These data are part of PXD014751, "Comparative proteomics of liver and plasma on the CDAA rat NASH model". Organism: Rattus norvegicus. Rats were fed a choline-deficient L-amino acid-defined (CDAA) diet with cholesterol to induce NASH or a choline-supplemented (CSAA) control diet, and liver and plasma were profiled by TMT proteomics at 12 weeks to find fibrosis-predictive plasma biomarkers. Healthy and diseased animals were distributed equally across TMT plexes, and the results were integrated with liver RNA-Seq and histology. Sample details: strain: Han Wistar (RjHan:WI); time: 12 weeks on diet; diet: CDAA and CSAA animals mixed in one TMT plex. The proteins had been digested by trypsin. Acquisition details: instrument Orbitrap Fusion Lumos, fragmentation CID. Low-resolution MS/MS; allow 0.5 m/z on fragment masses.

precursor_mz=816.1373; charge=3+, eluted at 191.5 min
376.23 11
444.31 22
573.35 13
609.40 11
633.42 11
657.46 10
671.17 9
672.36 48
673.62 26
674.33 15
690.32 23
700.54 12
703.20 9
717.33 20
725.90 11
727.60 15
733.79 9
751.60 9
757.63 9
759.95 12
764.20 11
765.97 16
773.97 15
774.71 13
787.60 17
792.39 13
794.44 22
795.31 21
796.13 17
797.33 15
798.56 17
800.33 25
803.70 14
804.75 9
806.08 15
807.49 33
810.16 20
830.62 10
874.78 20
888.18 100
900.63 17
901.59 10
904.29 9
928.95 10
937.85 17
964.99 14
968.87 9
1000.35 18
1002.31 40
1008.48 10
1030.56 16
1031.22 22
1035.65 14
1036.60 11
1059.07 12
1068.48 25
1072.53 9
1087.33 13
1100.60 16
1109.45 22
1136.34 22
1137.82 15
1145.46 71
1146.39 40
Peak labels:
y4: 444.31
y5: 573.35
y6: 672.36
y7: 787.60
y8: 900.63
y10: 1100.60
y16++: 1000.35
y17++: 1035.65
b4: 633.42
b7++: 609.40
b10++: 773.97
b11++: 830.62
b12++: 888.18
b13++: 937.85
b14++: 1002.31
b15++: 1030.56
b16++: 1087.33
y8 iso1: 901.59
Matches:
  (+229.16)-FAANINK(+229.16)ESIIDVEGIVR	high
Formula: C104[13C]8H186N26[15N]2O32
Monoisotopic mass: 2445.3997 Da
Mass error: -3.9 ppm
Matched intensity: 34%
Bond coverage: 12 of 17
From protein: Aspartate--tRNA ligase, cytoplasmic (Dars1, P15178)
Precursor neutral mass: 2445.390 Da
Residues the ladder does not order: A3-N4, I5-K7, S9-I10, V17-R18